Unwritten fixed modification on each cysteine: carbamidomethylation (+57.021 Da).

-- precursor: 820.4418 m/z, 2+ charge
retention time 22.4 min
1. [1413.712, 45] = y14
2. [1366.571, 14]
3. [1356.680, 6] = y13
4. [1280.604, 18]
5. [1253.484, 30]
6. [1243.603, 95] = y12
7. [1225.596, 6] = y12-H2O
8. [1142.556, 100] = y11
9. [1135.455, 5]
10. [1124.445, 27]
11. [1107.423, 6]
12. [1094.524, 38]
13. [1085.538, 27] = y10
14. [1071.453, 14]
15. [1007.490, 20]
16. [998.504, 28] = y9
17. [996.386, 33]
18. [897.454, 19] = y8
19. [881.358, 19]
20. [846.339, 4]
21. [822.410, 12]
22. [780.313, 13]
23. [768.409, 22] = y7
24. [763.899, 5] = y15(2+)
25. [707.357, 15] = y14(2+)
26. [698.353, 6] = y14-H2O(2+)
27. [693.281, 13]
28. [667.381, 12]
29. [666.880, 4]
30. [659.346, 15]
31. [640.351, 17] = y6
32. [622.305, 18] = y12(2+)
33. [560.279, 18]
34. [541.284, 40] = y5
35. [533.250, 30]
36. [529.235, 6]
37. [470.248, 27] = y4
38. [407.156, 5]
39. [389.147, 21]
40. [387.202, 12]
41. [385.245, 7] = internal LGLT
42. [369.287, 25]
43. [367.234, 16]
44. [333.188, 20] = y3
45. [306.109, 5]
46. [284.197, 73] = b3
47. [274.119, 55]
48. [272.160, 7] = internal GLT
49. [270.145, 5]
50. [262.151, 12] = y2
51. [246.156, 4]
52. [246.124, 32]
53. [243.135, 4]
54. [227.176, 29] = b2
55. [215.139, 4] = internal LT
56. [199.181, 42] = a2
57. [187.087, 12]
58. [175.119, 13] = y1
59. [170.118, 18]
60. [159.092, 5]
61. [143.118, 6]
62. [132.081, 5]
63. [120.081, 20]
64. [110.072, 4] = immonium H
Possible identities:
* LLGLTGSTEQVAHASR [99%]
Chemical formula: C69H118N22O24
Monoisotopic mass: 1638.8689 Da
Cleavages seen: 15 of 15
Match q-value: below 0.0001
Source protein: Protein SCO2 homolog, mitochondrial (Sco2, Q8VCL2)

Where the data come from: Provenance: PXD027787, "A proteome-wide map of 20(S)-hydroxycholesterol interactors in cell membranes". Sample origin: Mus musculus. Protein cleavage by trypsin. Ion dissociation was performed by HCD.